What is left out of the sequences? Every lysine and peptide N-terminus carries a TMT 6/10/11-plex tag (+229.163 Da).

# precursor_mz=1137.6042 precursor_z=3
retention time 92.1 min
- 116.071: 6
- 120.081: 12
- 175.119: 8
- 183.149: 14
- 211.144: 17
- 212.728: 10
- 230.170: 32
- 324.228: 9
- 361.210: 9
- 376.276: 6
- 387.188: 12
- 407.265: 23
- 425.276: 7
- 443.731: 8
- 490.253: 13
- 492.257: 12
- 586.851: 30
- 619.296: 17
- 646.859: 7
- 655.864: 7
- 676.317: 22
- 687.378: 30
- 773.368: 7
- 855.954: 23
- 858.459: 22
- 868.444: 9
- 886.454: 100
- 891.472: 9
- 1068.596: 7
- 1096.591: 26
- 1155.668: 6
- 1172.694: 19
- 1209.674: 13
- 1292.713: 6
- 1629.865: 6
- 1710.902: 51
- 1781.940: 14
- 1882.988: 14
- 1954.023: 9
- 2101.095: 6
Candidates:
1. MEEGPLPLLTFATAPYYDQKPGTSGLR [99%]
Calculated mass: 3409.7998 Da | Error: -2.6 ppm | Matched intensity: 86% | Protein: Phosphoglucomutase 1 (PGM1, A0A9L0R332) | Stretches of unproven order: P7-L8, P15-D18, Q19-K20, P21-L26
Annotation: imm. F at 120.081, y(1) at 175.119, internal PL-CO at 183.149, internal PL at 211.144, tag ion at 230.170, internal LPL at 324.228, b(1) at 361.210, internal PLLT at 425.276, b(2) at 490.253, y(9)++ at 586.851, b(3) at 619.296, b(4) at 676.317, y(7) at 687.378, b(5) at 773.368, y(13)++ at 855.954, a(6) at 858.459, b(6)-H2O at 868.444, b(6) at 886.454, y(14)++ at 891.472, a(8) at 1068.596, b(8) at 1096.591, y(9)-NH3 at 1155.668, y(9) at 1172.694, b(9) at 1209.674, b(10)-H2O at 1292.713, b(13) at 1629.865, y(13) at 1710.902, y(14) at 1781.940, y(15) at 1882.988, y(16) at 1954.023, y(17) at 2101.095

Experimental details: The biological material was derived from Equus caballus. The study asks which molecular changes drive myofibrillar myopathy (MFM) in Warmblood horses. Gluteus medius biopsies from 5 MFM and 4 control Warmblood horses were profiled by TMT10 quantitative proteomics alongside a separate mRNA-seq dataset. Experimental condition: strain: Warmblood; material: gluteus medius muscle; mixed groups: myofibrillar myopathy and control horses in one TMT10 set; extract: RIPA buffer protein extract, tryptic peptides. Proteolytic enzyme: trypsin. Measured on Q Exactive HF.